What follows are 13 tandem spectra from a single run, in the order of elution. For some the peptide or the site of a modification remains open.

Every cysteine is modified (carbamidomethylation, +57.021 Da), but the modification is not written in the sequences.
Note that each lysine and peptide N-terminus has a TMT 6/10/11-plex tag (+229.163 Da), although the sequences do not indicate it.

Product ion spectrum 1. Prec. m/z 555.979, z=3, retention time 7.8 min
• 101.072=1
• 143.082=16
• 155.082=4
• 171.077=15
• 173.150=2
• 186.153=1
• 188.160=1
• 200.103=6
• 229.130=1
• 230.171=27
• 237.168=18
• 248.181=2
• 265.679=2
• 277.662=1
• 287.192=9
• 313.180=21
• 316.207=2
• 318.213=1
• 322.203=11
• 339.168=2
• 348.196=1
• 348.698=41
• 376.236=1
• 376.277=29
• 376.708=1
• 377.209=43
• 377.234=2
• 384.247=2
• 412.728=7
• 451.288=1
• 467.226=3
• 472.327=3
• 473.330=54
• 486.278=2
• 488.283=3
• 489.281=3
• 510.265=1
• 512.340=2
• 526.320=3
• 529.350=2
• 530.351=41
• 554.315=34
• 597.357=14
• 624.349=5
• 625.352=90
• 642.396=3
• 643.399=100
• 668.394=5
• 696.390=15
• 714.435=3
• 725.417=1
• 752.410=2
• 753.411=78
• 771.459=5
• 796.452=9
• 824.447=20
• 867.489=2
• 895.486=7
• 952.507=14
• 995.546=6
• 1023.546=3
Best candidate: GPP(+15.99)GAAGAAGAP(+15.99)GPK - 75%
Precursor neutral mass: 1664.915 Da
Annotation: int AA (143.082), int GP (155.082), int P(+15.99)G (171.077), int GAA (200.103), cleaved tag (230.171), y2(2+) (237.168), y3(2+) (265.679), b1 (287.192), y4(2+) (322.203), int PP(+15.99)GA (339.168), y1 (376.277), b2 (384.247), int PP(+15.99)GAAG (467.226), y2 (473.330), y3-18 (512.340), a4 (526.320), y3 (530.351), b4 (554.315), a5 (597.357), b5 (625.352), y4 (643.399), a6 (668.394), b6 (696.390), y5 (714.435), a7 (725.417), b7 (753.411), y6 (771.459), a8 (796.452), b8 (824.447), a9 (867.489), b9 (895.486), b10 (952.507), a11 (995.546), b11 (1023.546)

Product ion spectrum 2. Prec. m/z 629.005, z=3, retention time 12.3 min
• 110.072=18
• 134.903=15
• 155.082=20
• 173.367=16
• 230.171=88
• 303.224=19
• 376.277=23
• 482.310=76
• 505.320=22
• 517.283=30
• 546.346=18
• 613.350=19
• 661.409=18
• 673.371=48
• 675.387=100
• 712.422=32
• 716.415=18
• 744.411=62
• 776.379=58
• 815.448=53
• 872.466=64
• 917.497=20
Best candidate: TGEVGAAGPP(+15.99)GAP(+15.99)GEK - 70%
Precursor neutral mass: 1883.993 Da
Annotation: int GP (155.082), cleaved tag (230.171), a1 (303.224), y1 (376.277), y2 (505.320), b3 (517.283), b5 (673.371), y4 (675.387), a6 (716.415), b6 (744.411), b7 (815.448), b8 (872.466)

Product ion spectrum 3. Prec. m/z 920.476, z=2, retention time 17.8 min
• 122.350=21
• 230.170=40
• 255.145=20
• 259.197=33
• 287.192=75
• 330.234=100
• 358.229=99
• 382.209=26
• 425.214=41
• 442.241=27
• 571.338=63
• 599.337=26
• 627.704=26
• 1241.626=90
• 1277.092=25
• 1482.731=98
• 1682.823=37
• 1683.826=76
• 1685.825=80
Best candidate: GAP(+15.99)GAP(+15.99)GIAGAP(+15.99)GFP(+15.99)GPR - 40%
Precursor neutral mass: 1838.937 Da
Annotation: cleaved tag (230.170), y2-17 (255.145), a1 (259.197), b1 (287.192), a2 (330.234), b2 (358.229), y4-17 (425.214), y4 (442.241), a5 (571.338), b5 (599.337), y13 (1241.626), y16 (1482.731)

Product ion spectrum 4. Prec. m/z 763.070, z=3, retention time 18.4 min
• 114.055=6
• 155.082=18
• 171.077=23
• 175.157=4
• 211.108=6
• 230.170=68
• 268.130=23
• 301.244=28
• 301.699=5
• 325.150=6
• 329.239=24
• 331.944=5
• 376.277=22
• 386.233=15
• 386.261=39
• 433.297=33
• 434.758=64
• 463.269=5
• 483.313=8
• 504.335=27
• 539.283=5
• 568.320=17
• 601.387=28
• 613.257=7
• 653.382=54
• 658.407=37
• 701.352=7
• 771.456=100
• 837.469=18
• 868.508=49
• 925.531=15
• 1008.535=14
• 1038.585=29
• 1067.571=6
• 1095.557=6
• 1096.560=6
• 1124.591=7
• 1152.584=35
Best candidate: VGPP(+15.99)GPSGNSGPP(+15.99)GPP(+15.99)GPAGK - 70%
Precursor neutral mass: 2286.188 Da
Annotation: int GP (155.082), int P(+15.99)G (171.077), int PP(+15.99) (211.108), cleaved tag (230.170), int GPP(+15.99) (268.130), a1 (301.244), int GPP(+15.99)G (325.150), b1 (329.239), y1 (376.277), y6(2+) (386.233), b2 (386.261), y2 (433.297), y7(2+) (434.758), y8(2+) (463.269), b3 (483.313), y3 (504.335), y10(2+) (568.320), y4 (601.387), b5 (653.382), y5 (658.407), y6 (771.456), b7 (837.469), y7 (868.508), y8 (925.531), b9 (1008.535), y9 (1038.585), a10 (1067.571), b10 (1095.557), b10 M+1 (1096.560), a11 (1124.591), b11 (1152.584)

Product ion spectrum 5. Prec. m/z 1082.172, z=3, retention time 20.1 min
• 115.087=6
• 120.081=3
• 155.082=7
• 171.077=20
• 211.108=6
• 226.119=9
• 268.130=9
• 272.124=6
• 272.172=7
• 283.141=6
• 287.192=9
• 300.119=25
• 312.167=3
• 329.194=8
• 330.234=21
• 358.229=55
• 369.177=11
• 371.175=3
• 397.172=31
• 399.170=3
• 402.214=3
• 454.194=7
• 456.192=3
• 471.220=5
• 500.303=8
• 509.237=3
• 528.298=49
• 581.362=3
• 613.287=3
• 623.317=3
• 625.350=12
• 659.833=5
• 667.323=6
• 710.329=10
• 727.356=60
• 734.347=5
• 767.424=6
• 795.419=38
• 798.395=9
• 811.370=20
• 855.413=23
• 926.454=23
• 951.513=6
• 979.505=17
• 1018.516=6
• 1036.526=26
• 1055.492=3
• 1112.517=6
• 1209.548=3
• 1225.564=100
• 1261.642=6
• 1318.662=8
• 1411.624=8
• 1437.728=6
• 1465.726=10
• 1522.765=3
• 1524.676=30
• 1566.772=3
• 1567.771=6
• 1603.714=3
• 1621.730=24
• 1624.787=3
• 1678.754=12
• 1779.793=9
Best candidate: GAP(+15.99)GPP(+15.99)GPSGPQGFTGPP(+15.99)GEP(+15.99)GEAGAP(+15.99)GPMGPR - 60%; alternatively GAP(+15.99)GPP(+15.99)GPSGPQGFTGPP(+15.99)GEP(+15.99)GEAGAPGPM(+15.99)GPR - 10%
Localization is not certain.
Precursor neutral mass: 3243.494 Da
Annotation under the best match: imm F (120.081), int GP (155.082), int P(+15.99)G (171.077), int PP(+15.99) (211.108), int PQ (226.119), int P(+15.99)GP (268.130), y2 (272.172), int GPQ (283.141), b1 (287.192), int P(+15.99)GE (300.119), y3-17 (312.167), y3 (329.194), a2 (330.234), b2 (358.229), int TGPP(+15.99) (369.177), int PP(+15.99)GE (397.172), int P(+15.99)GPM (399.170), int P(+15.99)GPMG (456.192), a4 (500.303), int PP(+15.99)GPSG (509.237), b4 (528.298), y13(2+) (613.287), b5 (625.350), y7-17 (710.329), y7 (727.356), a7 (767.424), b7 (795.419), y8 (798.395), y17(2+) (811.370), y9 (855.413), y10 (926.454), a9 (951.513), b9 (979.505), b10-18 (1018.516), b10 (1036.526), y11 (1055.492), y12 (1112.517), y13 (1225.564), b12 (1261.642), b13 (1318.662), y15 (1411.624), a14 (1437.728), b14 (1465.726), y16 (1524.676), b15 (1566.772), b15 M+1 (1567.771), y17-18 (1603.714), y17 (1621.730), y18 (1678.754), y19 (1779.793)

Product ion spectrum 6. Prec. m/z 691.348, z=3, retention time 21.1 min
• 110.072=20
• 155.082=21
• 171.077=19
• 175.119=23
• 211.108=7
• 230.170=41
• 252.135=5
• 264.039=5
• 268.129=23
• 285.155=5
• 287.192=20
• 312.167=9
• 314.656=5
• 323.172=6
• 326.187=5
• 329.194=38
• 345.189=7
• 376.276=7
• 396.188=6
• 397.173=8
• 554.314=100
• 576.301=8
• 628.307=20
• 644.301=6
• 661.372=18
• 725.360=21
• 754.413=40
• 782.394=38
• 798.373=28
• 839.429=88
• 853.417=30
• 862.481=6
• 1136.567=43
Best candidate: GPP(+15.99)GPMGPP(+15.99)GLAGPP(+15.99)GEPGR - 70%
Precursor neutral mass: 2071.022 Da
Annotation: int GP (155.082), int P(+15.99)G (171.077), y1 (175.119), int PP(+15.99) (211.108), cleaved tag (230.170), int PP(+15.99)G (268.129), b1 (287.192), y3-17 (312.167), y6(2+) (314.656), y3 (329.194), int PP(+15.99)GE (397.173), b4 (554.314), y6 (628.307), y7 (725.360), b7 (839.429), y9 (853.417), y12 (1136.567)

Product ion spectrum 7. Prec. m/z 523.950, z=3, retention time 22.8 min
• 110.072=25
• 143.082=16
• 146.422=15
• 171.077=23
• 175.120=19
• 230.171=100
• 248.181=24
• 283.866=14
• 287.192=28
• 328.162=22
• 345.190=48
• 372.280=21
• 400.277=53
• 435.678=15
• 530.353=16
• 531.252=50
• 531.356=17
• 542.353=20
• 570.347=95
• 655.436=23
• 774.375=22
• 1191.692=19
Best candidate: GLP(+15.99)GIP(+15.99)GSVGEP(+15.99)GR - 75%
Precursor neutral mass: 1568.828 Da
Annotation: int P(+15.99)G-28 (143.082), int P(+15.99)G (171.077), y1 (175.120), cleaved tag (230.171), b1 (287.192), y3-17 (328.162), y3 (345.190), a2 (372.280), b2 (400.277), y5 (531.252), a4 (542.353), b4 (570.347), y8 (774.375)

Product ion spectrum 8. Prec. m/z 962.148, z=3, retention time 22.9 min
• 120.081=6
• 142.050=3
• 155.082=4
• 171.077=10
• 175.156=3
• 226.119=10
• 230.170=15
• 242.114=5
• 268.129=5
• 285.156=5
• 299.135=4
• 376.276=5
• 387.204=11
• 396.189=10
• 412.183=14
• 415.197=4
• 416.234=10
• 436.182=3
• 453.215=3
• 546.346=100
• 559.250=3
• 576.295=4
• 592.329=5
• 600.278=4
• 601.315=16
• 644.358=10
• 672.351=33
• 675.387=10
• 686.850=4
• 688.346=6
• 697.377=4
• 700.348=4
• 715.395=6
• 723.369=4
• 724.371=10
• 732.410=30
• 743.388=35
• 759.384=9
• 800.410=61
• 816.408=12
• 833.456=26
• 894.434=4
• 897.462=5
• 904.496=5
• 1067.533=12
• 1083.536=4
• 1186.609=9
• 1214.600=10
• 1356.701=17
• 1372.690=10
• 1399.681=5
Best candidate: GEQGAAGPP(+15.99)GFQGLP(+15.99)GP(+15.99)QGATGEP(+15.99)GK - 75%
Precursor neutral mass: 2883.422 Da
Annotation: imm F (120.081), int GP (155.082), int P(+15.99)G (171.077), int AGP (226.119), cleaved tag (230.170), int P(+15.99)Q (242.114), int GPP(+15.99) (268.129), int GP(+15.99)Q (299.135), y1 (376.276), int P(+15.99)GP(+15.99)Q (412.183), int PP(+15.99)GF (415.197), b2 (416.234), y3 (546.346), int PP(+15.99)GFQG (600.278), b4 (601.315), a5 (644.358), b5 (672.351), y4 (675.387), y12(2+) (686.850), a6 (715.395), y5 (732.410), b6 (743.388), b7 (800.410), y6 (833.456), b8 (897.462), y7 (904.496), b10 (1067.533), a11 (1186.609), b11 (1214.600), y12 (1372.690), b13 (1399.681)

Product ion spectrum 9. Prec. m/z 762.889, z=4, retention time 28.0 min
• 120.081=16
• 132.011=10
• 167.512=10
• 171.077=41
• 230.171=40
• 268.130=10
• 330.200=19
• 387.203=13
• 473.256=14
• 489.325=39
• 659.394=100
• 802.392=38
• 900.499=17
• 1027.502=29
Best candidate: GADGNTGPAGPAGPLGSAGPP(+15.99)GFP(+15.99)GAP(+15.99)GP(+15.99)K - 30%
Precursor neutral mass: 3047.527 Da
Annotation: imm F (120.081), int P(+15.99)G (171.077), cleaved tag (230.171), int GPP(+15.99) (268.130), y4(2+) (330.200), b3 (473.256), y2 (489.325), y4 (659.394), b7 (802.392), y7 (900.499), b10 (1027.502)

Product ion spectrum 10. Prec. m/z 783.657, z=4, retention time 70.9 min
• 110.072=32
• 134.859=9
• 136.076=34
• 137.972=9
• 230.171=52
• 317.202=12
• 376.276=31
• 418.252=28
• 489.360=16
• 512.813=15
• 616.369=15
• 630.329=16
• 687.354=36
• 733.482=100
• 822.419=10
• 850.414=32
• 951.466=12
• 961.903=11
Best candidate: STPN(+0.98)GYTLDEAIQTGVDNPGHPFIK selected as M+1 - 90%
Precursor neutral mass: 3130.599 Da (M+1 peak)
Annotation: imm H (110.072), imm Y (136.076), cleaved tag (230.171), b1 (317.202), y1 (376.276), b2 (418.252), y2 (489.360), y7(2+) (512.813), b4 (630.329), b5 (687.354), y4 (733.482), a6 (822.419), b6 (850.414), b7 (951.466)

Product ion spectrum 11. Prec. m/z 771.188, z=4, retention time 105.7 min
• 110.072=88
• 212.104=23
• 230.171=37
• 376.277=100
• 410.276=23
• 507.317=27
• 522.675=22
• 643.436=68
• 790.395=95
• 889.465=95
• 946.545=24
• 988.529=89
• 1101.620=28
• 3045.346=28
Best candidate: QGPYDVVLLPGGLLGAQNLSESPAVK selected as M+1 - 90%
Precursor neutral mass: 3080.723 Da (M+1 peak)
Annotation: int PGG (212.104), cleaved tag (230.171), y1 (376.277), y4 (643.436), b5 (790.395), b6 (889.465), y7 (946.545), b7 (988.529), b8 (1101.620)

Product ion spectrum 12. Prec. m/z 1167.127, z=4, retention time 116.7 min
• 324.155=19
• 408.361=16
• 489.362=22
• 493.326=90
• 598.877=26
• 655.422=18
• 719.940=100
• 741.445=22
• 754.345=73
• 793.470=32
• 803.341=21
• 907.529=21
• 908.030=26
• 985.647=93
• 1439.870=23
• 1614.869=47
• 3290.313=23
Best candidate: KLIGDPNLEFVEMPALAPPEIAMDPTLAAQYEHDLK selected as M+1 - 90%
Precursor neutral mass: 4664.479 Da (M+1 peak)
Annotation: int PPE (324.155), y2 (489.362), b5(2+) (493.326), b7(2+) (598.877), b8(2+) (655.422), b9(2+) (719.940), y4 (741.445), b10(2+) (793.470), b12(2+) (907.529), b12(2+) M+1 (908.030), b5 (985.647), y12 (1614.869)

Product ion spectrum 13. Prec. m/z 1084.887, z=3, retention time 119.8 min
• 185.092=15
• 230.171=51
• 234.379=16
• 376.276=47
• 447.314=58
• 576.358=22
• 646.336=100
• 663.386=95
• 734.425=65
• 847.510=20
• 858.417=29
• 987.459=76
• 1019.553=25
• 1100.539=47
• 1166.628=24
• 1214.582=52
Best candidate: SNTNPDELGGLANQLTTEFGDLASEAK selected as M+2 - 95%
Precursor neutral mass: 3251.639 Da (M+2 peak)
Annotation: cleaved tag (230.171), y1 (376.276), y2 (447.314), y3 (576.358), b4 (646.336), y4 (663.386), y5 (734.425), y6 (847.510), b6 (858.417), b7 (987.459), y8 (1019.553), b8 (1100.539), y9 (1166.628), b10 (1214.582)

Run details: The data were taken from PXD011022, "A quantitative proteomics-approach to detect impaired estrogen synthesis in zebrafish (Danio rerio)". The sample was obtained from Danio rerio. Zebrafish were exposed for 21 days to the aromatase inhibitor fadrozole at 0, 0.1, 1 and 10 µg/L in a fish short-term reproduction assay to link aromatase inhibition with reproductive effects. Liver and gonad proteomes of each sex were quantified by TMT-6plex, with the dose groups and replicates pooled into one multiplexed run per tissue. The sample: material: testis; time: 21 days exposure. Cleavage enzyme: trypsin. Tandem mass spectra were obtained on Q Exactive.